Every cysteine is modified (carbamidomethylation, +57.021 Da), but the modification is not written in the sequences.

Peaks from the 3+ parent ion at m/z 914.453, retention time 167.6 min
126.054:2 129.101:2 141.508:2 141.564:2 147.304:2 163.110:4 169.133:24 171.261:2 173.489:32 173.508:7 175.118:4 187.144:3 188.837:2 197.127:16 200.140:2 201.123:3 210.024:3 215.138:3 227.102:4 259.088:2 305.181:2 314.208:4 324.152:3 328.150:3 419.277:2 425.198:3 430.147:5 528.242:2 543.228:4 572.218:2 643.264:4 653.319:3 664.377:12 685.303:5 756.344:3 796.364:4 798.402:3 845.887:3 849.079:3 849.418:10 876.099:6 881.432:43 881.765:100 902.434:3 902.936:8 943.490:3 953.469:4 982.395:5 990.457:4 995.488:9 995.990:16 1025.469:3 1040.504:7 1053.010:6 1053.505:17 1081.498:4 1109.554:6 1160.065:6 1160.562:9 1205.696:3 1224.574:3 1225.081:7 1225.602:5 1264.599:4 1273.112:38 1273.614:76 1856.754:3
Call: no reliable match
Neutral mass: 2740.337 Da

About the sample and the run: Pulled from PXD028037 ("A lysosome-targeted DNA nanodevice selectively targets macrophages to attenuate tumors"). Sample organism: Mus musculus. Cleaved with trypsin. Peptides were fragmented with HCD and the spectra were recorded on Orbitrap Fusion Lumos.